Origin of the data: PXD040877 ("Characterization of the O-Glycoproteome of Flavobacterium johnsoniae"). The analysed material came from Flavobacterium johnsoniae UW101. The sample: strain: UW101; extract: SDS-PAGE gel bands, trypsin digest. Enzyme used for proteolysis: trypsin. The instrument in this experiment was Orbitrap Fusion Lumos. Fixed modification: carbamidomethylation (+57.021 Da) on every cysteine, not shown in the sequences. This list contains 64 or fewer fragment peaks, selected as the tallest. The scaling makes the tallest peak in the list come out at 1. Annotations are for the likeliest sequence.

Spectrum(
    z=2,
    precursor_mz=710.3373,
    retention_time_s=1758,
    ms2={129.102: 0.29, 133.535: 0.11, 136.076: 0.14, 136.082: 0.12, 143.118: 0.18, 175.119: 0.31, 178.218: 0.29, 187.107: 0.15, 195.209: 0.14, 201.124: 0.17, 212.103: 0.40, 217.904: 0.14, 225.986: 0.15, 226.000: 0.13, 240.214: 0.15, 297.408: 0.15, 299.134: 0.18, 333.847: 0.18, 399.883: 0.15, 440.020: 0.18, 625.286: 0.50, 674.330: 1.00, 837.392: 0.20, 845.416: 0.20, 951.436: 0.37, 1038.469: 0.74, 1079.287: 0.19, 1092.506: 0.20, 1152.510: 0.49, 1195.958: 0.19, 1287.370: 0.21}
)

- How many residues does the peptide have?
  A total of 13 residues.

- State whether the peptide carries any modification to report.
  Yes; deamidation on Q11.

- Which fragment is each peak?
  175.119 = y1 +R; 674.330 = y5; 837.392 = y6 +Y; 951.436 = y8 +GG; 1038.469 = y9 +S; 1152.510 = y10 +N; 625.286 = y11^2 +P; 143.118 = a2; 212.103 = int PN; 299.134 = int PNS; 136.076 = imm. Y

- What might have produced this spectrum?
  GLPNSGGYPLQ(deam)CR
Estimated confidence: fairly confident, 95%

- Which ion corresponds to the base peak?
  Peak at m/z 674.330, assigned y5: the last 5 residues (PLQCR), charge 1+.

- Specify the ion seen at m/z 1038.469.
  m/z 1038.469, ion y9, the last 9 residues (SGGYPLQCR), charge 1+.

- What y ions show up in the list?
  y1, y5, y6, y8, y9, y10 and y11.

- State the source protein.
  T9SS type A sorting domain-containing protein (Fjoh_3777, A5FDD4), residues 521 to 533.